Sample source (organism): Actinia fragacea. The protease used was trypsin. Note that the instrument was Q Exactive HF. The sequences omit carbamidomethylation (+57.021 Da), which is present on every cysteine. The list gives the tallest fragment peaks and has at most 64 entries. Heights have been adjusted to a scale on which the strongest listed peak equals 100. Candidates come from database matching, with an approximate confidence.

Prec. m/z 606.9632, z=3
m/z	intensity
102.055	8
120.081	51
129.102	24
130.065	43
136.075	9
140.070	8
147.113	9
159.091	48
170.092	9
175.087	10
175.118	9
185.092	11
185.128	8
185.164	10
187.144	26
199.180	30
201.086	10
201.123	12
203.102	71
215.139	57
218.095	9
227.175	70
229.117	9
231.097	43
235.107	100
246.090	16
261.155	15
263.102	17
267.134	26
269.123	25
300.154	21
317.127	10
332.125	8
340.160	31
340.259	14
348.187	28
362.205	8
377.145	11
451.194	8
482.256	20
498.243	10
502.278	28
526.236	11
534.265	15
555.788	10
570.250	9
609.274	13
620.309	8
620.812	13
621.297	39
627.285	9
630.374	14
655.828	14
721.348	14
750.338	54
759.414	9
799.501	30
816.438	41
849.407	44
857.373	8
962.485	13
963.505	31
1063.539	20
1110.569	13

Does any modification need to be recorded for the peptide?
No, none.

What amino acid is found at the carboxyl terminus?
K, lysine.

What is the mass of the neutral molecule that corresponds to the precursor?
1817.868 Da, i.e. (m/z − 1.00728) × 3.

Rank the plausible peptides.
TEPGNAWTLVESWSNK 99%

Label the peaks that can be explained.
- 147.113: y1 +K
- 261.155: y2 +N
- 348.187: y3 +S
- 534.265: y4 +W
- 621.297: y5 +S
- 750.338: y6 +E
- 849.407: y7 +V
- 962.485: y8 +L
- 1063.539: y9 +T
- 231.097: b2 +TE
- 570.250: b6
- 857.373: b8 +WT
- 129.102: y1-H2O
- 203.102: a2
- 300.154: a3
- 269.123: PGN internal
- 340.160: PGNA internal
- 526.236: PGNAW internal
- 627.285: PGNAWT internal
- 102.055: imm. E
- 159.091: imm. W

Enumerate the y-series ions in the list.
y1, y2, y3, y4, y5, y6, y7, y8 and y9.

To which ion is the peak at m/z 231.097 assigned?
The signal at m/z 231.097 is annotated b2: the first 2 residues (TE), charge 1+.

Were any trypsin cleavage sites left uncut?
No missed sites.